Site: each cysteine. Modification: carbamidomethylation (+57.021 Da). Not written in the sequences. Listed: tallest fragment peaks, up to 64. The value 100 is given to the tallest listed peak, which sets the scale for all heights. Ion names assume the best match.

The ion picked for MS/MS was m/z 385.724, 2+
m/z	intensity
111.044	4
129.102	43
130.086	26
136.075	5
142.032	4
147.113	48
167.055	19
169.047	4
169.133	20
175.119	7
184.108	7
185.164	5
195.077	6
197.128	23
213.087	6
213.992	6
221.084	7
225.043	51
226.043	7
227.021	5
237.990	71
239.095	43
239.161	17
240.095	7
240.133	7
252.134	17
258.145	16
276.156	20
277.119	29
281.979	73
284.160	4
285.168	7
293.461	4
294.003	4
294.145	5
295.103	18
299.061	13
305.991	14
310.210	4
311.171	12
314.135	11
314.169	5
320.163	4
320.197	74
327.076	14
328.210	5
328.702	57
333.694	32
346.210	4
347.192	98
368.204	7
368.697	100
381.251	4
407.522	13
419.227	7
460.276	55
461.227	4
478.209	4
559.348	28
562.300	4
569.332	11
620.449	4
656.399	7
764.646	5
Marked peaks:
- y3, 347.19
- y6^2, 328.70
- y4, 460.28
- y1, 147.11
- y1-H2O, 129.10
- y5, 559.35
- y1-NH3, 130.09
- y2, 276.16
- y2-H2O, 258.15
- b3, 311.17
- y6, 656.40
- a2, 184.11
- b2-NH3, 195.08
- internal IAQ(deam), 314.17
- b3-NH3, 294.15
- internal PVIA, 381.25
- internal PVI, 310.21
Match: NPVIAQ(deam)K - high, 99%
Modifications: deamidation on Q6
Molecular formula: C34H59N9O11
Calculated monoisotopic mass: 769.4334 Da
Bond coverage: 6 of 6
Protein match: Stress-induced-phosphoprotein 1 (STIP1, P31948)
Residues: 524-530
Organism: Homo sapiens

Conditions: The sample comes from Homo sapiens. The protease used was trypsin. MS/MS fragmentation: HCD.